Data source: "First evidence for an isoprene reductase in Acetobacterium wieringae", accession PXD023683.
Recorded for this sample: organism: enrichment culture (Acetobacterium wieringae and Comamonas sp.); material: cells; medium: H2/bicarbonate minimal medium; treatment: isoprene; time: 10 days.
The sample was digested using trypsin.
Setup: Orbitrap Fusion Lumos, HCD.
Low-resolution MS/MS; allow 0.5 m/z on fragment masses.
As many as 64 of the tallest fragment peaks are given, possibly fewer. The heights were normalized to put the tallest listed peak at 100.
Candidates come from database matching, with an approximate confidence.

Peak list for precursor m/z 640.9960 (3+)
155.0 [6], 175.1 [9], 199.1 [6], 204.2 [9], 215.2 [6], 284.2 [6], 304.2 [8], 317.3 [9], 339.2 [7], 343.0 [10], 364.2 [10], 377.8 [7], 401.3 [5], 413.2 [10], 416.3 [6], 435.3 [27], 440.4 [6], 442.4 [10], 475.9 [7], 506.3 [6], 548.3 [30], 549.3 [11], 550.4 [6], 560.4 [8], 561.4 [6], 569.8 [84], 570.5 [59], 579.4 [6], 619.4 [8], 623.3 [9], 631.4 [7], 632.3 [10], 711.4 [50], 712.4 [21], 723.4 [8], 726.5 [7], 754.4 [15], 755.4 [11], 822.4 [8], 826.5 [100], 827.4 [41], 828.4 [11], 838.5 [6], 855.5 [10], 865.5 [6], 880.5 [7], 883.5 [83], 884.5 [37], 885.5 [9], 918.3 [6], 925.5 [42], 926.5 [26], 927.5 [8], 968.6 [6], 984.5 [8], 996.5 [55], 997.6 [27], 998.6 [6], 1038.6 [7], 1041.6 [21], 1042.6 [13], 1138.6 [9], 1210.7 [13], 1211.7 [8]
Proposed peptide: KPIQTADEIVDYLMER [very strong]
PTMs: none | Molecular formula: C84H137N21O28S | Theoretical neutral mass: 1919.9663 Da | Matched intensity: 59% | Backbone bonds with an ion: 10 of 15 | Neutral mass: 1919.966 Da
Marked peaks: y1 (175.1) | y2 (304.2) | b3 (339.2) | b7²⁺ (377.8) | y3 (435.3) | b8²⁺ (442.4) | y4 (548.3) | y4+i (549.3) | y5 (711.4) | y5+i (712.4) | a7 (726.5) | b7 (754.4) | y6 (826.5) | y6+i (827.4) | b8 (883.5) | b8+i (884.5) | y7 (925.5) | y7+i (926.5) | b9 (996.5) | b9+i (997.6) | y8 (1038.6) | b11 (1210.7) | b11+i (1211.7)